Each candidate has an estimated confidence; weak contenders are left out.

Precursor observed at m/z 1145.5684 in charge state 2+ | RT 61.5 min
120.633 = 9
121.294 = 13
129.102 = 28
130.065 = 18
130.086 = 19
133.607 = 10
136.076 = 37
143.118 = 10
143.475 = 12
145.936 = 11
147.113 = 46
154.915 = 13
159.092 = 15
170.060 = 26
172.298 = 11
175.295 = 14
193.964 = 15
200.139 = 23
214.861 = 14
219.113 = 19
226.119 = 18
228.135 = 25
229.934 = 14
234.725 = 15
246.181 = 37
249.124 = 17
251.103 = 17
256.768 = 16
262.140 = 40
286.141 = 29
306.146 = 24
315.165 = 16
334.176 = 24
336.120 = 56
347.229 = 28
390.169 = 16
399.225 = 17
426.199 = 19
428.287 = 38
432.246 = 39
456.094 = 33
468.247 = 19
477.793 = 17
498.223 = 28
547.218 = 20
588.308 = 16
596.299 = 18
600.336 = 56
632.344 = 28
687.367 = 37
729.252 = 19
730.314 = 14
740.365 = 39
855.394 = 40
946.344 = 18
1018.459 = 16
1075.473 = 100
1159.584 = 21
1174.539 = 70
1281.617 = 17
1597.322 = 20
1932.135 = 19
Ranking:
* AFSIDGILEAVVGYDNKC[Trioxidation]TVK, probability 0.90
Mods: trioxidation on C18
Molecular formula: C100H160N24O35S
Monoisotopic mass: 2289.1199 Da
Mass error: +1.0 ppm
Stretches of unproven order: A1-F2, I4-V11, N16-K17
Fragment assignments: {"y1-H2O": 129.102, "y1-NH3": 130.086, "immonium Y": 136.076, "y1": 147.113, "b2": 219.113, "y2": 246.181, "internal-IDG": 286.141, "b3": 306.146, "internal-GYD": 336.120, "y3": 347.229, "internal-IDGI": 399.225, "y4": 498.223, "y6": 740.365, "y7": 855.394, "y8": 1018.459, "y9": 1075.473, "y10": 1174.539}

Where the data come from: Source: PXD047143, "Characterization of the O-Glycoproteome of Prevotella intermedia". organism=Prevotella intermedia ATCC 25611 = DSM 20706. The sample: strain: ATCC 25611. Digestion: trypsin. Run on Orbitrap Fusion Lumos.